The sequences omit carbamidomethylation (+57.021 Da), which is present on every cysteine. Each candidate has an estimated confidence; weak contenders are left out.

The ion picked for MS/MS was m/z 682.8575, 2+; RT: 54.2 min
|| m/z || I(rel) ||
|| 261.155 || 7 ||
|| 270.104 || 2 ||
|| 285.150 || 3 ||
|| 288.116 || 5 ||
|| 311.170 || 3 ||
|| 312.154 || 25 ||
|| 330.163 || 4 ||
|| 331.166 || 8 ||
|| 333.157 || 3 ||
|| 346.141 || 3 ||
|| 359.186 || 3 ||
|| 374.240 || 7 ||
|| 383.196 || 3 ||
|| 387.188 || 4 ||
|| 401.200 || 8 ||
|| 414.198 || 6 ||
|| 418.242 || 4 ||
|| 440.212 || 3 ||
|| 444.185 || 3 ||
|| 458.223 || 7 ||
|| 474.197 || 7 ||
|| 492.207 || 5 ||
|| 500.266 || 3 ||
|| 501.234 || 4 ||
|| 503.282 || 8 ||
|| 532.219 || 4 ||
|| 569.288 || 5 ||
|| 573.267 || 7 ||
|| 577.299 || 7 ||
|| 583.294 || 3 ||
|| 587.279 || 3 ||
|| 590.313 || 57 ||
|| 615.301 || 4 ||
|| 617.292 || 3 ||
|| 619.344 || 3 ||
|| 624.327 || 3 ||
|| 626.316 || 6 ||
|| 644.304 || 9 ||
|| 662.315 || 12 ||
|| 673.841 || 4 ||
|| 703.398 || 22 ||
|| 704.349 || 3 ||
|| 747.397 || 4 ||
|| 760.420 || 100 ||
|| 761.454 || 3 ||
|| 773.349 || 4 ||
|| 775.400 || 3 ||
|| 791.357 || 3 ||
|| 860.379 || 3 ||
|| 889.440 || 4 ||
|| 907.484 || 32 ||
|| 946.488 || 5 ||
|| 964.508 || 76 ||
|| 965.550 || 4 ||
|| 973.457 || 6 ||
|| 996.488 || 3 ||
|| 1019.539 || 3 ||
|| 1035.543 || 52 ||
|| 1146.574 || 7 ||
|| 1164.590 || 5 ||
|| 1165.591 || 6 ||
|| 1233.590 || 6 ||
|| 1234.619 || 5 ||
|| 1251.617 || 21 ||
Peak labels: 261.155 [y2], 288.116 [internal SEA], 312.154 [b3-H2O], 330.163 [b3], 333.157 [internal AGFG], 374.240 [y3], 383.196 [b4-H2O], 387.188 [internal GISE], 401.200 [b4], 440.212 [b5-H2O], 458.223 [b5], 503.282 [y4], 587.279 [b6-H2O], 590.313 [y5], 626.316 [y12²⁺], 644.304 [b7-H2O], 662.315 [b7], 673.841 [p-H2O²⁺], 703.398 [y6], 760.420 [y7], 775.400 [b8], 907.484 [y8], 946.488 [y9-H2O], 964.508 [y9], 973.457 [b10-H2O], 1035.543 [y10], 1146.574 [y11-H2O], 1164.590 [y11], 1165.591 [y11+i], 1233.590 [y12-H2O], 1251.617 [y12]
Call: LSEAGFGISEINK [very high]
Mods: none | Formula: C60H97N15O21 | Calculated mass: 1363.6983 Da | Mass error: +1.5 ppm | Explained intensity: 80% | Neutral mass: 1363.700 Da

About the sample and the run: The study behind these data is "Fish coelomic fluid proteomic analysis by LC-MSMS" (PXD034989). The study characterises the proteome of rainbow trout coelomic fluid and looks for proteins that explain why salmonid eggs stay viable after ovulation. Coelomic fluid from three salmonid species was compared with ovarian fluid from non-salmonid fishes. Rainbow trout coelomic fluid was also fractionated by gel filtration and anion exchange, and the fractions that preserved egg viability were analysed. The protein sample was treated with trypsin for digestion. Measurements were performed with timsTOF Pro as the instrument.